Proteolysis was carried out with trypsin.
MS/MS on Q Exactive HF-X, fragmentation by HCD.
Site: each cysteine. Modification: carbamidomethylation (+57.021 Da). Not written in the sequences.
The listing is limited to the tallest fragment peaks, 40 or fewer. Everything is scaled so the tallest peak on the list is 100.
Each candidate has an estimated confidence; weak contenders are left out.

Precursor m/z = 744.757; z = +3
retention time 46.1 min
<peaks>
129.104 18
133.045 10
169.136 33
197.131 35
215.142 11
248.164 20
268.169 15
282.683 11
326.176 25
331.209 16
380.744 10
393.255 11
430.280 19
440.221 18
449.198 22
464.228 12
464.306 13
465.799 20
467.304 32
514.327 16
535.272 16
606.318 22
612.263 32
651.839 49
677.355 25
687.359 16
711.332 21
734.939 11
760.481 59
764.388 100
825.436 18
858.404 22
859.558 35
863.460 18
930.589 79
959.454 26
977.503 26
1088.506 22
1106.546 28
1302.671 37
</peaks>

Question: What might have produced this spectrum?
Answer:
1) KAPVAPPVVAPVENVSAAATDTK, firm

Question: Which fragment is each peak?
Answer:
y1-H2O: 129.104
PV-CO internal: 169.136
PV internal: 197.131
y2: 248.164
APV internal: 268.169
b6^2: 282.683
PVE internal: 326.176
b7^2: 331.209
b8^2: 380.744
PPVV internal: 393.255
b9^2: 430.280
PVEN internal: 440.221
b10^2: 465.799
b5: 467.304
b11^2: 514.327
y6: 606.318
y13^2: 651.839
y7: 677.355
y14^2: 687.359
b15^2: 734.939
b8: 760.481
y8: 764.388
b9: 859.558
y9: 863.460
b10: 930.589
y10: 977.503
y11: 1106.546
y13: 1302.671